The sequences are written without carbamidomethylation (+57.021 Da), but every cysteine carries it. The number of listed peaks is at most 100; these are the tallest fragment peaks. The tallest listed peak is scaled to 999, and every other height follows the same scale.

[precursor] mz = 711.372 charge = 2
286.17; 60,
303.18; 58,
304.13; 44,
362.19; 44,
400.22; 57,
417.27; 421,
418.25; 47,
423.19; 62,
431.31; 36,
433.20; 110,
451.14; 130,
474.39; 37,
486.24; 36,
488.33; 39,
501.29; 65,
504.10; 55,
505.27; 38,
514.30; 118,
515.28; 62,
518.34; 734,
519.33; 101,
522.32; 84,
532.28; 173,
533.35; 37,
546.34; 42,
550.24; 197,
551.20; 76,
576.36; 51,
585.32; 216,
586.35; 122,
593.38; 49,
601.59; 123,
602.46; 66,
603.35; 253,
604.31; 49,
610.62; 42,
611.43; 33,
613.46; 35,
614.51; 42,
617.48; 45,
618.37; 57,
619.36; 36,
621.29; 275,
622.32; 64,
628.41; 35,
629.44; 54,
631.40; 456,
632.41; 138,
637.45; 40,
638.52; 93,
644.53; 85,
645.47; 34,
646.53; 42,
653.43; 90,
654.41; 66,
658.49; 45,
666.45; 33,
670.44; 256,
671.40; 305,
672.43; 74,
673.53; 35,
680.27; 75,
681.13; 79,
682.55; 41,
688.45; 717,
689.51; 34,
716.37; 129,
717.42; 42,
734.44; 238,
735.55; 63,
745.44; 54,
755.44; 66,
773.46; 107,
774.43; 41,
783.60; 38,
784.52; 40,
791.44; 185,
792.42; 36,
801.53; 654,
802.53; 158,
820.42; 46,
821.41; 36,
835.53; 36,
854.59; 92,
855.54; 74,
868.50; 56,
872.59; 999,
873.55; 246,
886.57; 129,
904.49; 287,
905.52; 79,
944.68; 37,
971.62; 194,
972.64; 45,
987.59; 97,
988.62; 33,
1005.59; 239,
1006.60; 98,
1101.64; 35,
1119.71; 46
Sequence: STDFVALGLTNQR
Conf.: 99%
Share of listed intensity explained: 76%; Backbone bonds with an ion: 8 of 12; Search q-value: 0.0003; Observed mass: 1420.729 Da; Residues whose order the peaks leave open: S1-F4, Q12-R13
Fragment ions:
303.18: y2
417.27: y3
518.34: y4
631.40: y5
688.45: y6
801.53: y7
872.59: y8
971.62: y9
451.14: b4
550.24: b5
621.29: b6
734.44: b7
791.44: b8
904.49: b9
1005.59: b10
1119.71: b11
400.22: y3-NH3
501.29: y4-NH3
670.44: y6-H2O
671.40: y6-NH3
783.60: y7-H2O
784.52: y7-NH3
433.20: b4-H2O
532.28: b5-H2O
603.35: b6-H2O
716.37: b7-H2O
773.46: b8-H2O
886.57: b9-H2O
987.59: b10-H2O
423.19: a4
522.32: a5
593.38: a6
418.25: y3 isotope
519.33: y4 isotope
533.35: b5-H2O isotope
551.20: b5 isotope
604.31: b6-H2O isotope
622.32: b6 isotope
632.41: y5 isotope
672.43: y6-NH3 isotope
689.51: y6 isotope
717.42: b7-H2O isotope
735.55: b7 isotope
774.43: b8-H2O isotope
792.42: b8 isotope
802.53: y7 isotope
873.55: y8 isotope
905.52: b9 isotope
972.64: y9 isotope
988.62: b10-H2O isotope
1006.60: b10 isotope

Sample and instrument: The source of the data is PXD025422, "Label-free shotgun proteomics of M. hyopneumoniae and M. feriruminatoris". Species in the dataset: Mesomycoplasma hyopneumoniae 232 and Mycoplasma feriruminatoris. Whole-proteome label-free shotgun comparison of a slow-growing mycoplasma (M. hyopneumoniae) and a fast-growing one (M. feriruminatoris) to study proteome features linked to growth rate. Cells of each species were grown in their own medium, lysed with urea or SDS buffer, with two biological replicates per condition and species. Conditions of this sample: strain: 232; material: cells; medium: Hayflick medium without glucose with 0.5% sodium pyruvate; time: 48 h growth. Proteins were digested with trypsin. MS/MS on LTQ Orbitrap Velos, fragmentation by CID. Fragments were measured at unit resolution, so match them within 0.5 m/z.